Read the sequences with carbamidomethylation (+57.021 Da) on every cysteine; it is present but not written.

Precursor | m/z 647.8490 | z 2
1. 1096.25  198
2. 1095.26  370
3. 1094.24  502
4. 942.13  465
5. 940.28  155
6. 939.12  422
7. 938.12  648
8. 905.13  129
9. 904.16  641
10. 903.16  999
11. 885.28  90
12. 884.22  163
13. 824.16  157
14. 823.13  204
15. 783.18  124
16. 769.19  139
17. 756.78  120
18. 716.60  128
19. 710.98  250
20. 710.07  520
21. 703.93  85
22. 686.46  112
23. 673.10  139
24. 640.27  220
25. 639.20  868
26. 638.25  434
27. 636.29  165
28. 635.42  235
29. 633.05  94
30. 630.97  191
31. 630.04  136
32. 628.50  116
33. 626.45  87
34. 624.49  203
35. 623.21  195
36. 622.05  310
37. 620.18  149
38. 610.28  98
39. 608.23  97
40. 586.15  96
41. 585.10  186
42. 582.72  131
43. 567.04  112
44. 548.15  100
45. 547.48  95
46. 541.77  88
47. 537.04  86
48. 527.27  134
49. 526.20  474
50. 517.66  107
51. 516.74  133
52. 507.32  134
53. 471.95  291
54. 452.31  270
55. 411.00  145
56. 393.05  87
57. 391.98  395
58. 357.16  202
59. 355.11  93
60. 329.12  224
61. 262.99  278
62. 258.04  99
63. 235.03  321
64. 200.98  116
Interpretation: SLGVDLAIDYTK (prob. 0.99)
Modified residues: none | Monoisotopic mass: 1293.6816 Da | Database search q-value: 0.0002
Peak labels: 200.98 b2, 258.04 b3, 411.00 y3, 471.95 b5, 526.20 y4, 527.27 y4 iso1, 547.48 y10^2, 567.04 b6-18, 585.10 b6, 586.15 b6 iso1, 710.07 y6, 710.98 y6 iso1, 769.19 b8, 823.13 y7, 884.22 b9, 885.28 b9 iso1, 938.12 y8, 939.12 y8 iso1, 1094.24 y10, 1095.26 y10 iso1

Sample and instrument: Peptides were generated by digestion with trypsin. Fragmentation method: CID. Fragment m/z values are accurate only to about 0.5.